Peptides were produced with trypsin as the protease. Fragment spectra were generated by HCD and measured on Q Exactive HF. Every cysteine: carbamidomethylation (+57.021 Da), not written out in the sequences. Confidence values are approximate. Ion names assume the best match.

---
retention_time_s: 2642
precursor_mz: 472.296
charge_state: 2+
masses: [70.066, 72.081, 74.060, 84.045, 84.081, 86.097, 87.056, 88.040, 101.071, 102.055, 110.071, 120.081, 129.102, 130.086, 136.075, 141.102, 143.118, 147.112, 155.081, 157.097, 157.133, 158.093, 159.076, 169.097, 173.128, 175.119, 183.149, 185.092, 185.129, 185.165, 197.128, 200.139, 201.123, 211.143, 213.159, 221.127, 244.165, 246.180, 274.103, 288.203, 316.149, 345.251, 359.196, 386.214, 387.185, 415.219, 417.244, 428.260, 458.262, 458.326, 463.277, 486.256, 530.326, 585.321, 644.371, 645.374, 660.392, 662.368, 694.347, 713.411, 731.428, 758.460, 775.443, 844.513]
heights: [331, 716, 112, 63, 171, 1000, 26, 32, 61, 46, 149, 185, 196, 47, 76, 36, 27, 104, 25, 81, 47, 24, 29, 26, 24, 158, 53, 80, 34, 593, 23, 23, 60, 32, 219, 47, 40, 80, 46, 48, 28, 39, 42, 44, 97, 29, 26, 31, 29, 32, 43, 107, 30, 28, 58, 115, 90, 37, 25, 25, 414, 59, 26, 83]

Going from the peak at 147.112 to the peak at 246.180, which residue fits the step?
The gap amounts to 99.068; the matching residue is valine (V) at residue mass 99.068.

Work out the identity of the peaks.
{"y1": 147.112, "y2": 246.180, "y3": 345.251, "y6": 660.392, "y7": 731.428, "y8": 844.513, "b2": 213.159, "b5": 486.256, "y1-18": 129.102, "y1-17": 130.086, "y7-18": 713.411, "a2": 185.165, "a5": 458.262, "internal LA-28": 157.133, "internal AS": 159.076, "internal LA": 185.129, "internal ASD": 274.103, "internal SDL": 316.149, "internal LASD": 387.185, "internal SDLV": 415.219, "imm V": 72.081, "imm K-17": 84.081, "imm L/I": 86.097, "imm D": 88.040}

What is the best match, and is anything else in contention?
VLASDLVVK, 99%

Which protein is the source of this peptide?
NAD(P) transhydrogenase, mitochondrial (NNT, Q13423), residues 119 to 127.

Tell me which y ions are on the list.
y1, y2, y3, y6, y7 and y8.